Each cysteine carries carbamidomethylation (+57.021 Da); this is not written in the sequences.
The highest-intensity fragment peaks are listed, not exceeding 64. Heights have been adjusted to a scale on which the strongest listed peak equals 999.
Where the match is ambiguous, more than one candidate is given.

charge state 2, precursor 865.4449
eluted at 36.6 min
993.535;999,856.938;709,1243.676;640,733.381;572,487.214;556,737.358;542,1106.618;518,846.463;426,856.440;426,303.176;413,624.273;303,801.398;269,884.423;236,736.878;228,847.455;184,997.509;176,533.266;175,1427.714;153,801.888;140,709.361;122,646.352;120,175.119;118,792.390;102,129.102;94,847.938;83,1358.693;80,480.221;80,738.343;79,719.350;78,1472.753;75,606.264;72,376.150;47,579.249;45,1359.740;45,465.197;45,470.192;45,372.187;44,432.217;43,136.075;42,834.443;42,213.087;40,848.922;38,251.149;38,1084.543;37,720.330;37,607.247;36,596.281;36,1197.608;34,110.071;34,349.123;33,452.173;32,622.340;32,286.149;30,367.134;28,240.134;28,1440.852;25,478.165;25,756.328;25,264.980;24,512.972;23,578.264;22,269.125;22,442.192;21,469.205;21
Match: KENDHLFLSLTEQR
Est. probability: 99%
Modifications: none
Elemental formula: C75H120N22O25
Calculated monoisotopic mass: 1728.8795 Da
Intensity explained: 88%
From protein: Calcium-binding and coiled-coil domain-containing protein 2 (CALCOCO2, Q13137)
Residues: 263-276
Precursor neutral mass: 1728.875 Da
Residues the ladder does not order: none
Peak assignments:
110.071	immonium H
175.119	y1
240.134	b2-H2O
251.149	int. HL
286.149	y2-NH3
303.176	y2
367.134	int. NDH
372.187	b3
432.217	y3
469.205	b4-H2O
470.192	b4-NH3
480.221	int. NDHL
487.214	b4
533.266	y4
596.281	a5
606.264	b5-H2O
607.247	b5-NH3
622.340	y10++
624.273	b5
646.352	y5
709.361	a6
719.350	b6-H2O
720.330	b6-NH3
733.381	y6
736.878	y12++
737.358	b6
792.390	y13-H2O++
801.398	y13++
846.463	y7
856.440	prec-H2O++
856.938	prec-NH3++
884.423	b7
993.535	y8
997.509	b8
1084.543	b9
1106.618	y9
1243.676	y10
1358.693	y11
1427.714	b12
1472.753	y12

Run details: The sample comes from Homo sapiens. The protein sample was treated with trypsin for digestion. Fragmentation was carried out by HCD.